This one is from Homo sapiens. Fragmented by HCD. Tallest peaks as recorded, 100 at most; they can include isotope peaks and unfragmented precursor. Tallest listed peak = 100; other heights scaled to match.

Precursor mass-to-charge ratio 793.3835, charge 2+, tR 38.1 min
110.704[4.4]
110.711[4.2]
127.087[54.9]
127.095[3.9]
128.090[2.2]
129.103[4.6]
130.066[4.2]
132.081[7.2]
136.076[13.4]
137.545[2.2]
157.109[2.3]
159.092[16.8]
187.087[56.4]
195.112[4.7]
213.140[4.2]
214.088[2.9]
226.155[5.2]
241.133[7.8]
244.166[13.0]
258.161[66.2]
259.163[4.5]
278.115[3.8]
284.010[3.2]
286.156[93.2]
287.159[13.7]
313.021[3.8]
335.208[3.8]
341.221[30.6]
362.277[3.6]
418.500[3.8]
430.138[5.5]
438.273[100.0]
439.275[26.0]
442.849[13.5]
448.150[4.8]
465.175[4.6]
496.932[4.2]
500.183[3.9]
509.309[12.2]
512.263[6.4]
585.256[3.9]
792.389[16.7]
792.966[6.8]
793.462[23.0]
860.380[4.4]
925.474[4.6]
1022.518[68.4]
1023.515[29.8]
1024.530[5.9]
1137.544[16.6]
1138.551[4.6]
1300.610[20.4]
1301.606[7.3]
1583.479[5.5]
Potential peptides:
1) VWYDPSEAEAPPPK (confidence 99%)
Molecular formula: C74H104N16O23
Monoisotopic mass: 1584.7460 Da
Matched intensity: 67%
Cleavages seen: 8 of 13
Protein: Mitogen-activated protein kinase 8 (MAPK8, P45983)
Protein positions: 323-336
Protein's organism: Homo sapiens
Neutral mass: 1584.752 Da
Annotation:
ion	m/z
y4	438.273
b2	286.156
y10	1022.518
a2	258.161
y3	341.221
y10 iso1	1023.515
y4 iso1	439.275
y12	1300.610
immonium W	159.092
y11	1137.544
b2 iso1	287.159
immonium Y	136.076
y2	244.166
y5	509.309
y12 iso1	1301.606
y2-H2O	226.155
internal PP	195.112
internal WYD	465.175
y1-H2O	129.103
y9	925.474
y11 iso1	1138.551
a2 iso1	259.163
internal PSEAEA	585.256